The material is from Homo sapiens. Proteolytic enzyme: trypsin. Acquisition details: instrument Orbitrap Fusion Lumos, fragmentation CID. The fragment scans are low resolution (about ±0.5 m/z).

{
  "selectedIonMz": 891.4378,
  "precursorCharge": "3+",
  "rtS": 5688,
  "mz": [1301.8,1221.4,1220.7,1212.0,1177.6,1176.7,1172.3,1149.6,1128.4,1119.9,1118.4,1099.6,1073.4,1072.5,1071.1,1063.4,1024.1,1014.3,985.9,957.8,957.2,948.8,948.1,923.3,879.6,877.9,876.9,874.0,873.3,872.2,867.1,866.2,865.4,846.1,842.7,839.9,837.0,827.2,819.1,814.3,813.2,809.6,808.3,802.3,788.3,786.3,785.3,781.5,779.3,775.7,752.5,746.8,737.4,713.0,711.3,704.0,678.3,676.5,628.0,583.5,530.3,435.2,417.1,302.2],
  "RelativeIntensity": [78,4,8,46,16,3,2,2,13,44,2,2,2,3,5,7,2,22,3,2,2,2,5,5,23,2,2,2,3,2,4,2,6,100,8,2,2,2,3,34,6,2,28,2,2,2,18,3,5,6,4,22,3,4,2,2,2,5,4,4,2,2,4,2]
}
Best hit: [TMT6plex]-LNEAQPSTIATSMRDS[Phospho]LIDSLT
Reliability: 60%
Runners-up: [TMT6plex]-LNEAQPSTIATS[Phospho]MRDSLIDSLT (20%); something else (20%)
Precursor neutral mass: 2671.292 Da
Interpreted peaks (best match):
785.3 b(5)
678.3 b(11) 2+
1119.9 b(18) 2+
1220.7 b(20) 2+
302.2 y(3)-H2O
417.1 y(4)-H2O
713.0 b(12)-H2O 2+
957.8 b(16)-H3PO4 2+
1014.3 b(17)-H3PO4 2+
1128.4 b(19)-H3PO4 2+
1212.0 b(20)-H2O 2+ or b(20)-NH3 2+
786.3 b(5) 13C